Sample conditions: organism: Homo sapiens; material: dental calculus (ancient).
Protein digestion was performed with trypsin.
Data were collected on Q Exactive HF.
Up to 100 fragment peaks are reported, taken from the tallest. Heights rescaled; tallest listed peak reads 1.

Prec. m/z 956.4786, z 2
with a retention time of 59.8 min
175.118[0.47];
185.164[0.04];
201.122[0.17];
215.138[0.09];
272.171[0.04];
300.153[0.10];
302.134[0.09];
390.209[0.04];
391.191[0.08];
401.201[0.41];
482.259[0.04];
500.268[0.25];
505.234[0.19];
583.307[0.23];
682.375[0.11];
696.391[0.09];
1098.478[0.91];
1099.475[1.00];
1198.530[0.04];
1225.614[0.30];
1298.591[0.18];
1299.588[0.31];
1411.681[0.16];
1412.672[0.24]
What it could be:
- VTEAVITVPAYFN(deam)DSQR as its M+1 isotope [probable, 85%]
- something unlisted [outside chance, 15%]
Formula: C85H131N21O29
Theoretical neutral mass: 1909.9422 Da
Cleavages seen: 8 of 16
Observed mass: 1910.943 Da (M+1 peak)
Order not shown by the fragments: V1-T2, E3-A4, T7-V8, P9-N13, S15-Q16
Assigned peaks: {"175.12": "y1", "201.12": "b2", "215.14": "int IT", "300.15": "int EAV", "302.13": "int TEA", "390.21": "y3", "401.20": "b4", "482.26": "b5-H2O", "500.27": "b5", "505.23": "y4", "696.39": "b7-H2O", "1098.48": "y9", "1099.48": "y9 13C", "1298.59": "y11", "1299.59": "y11 13C", "1411.68": "y12"}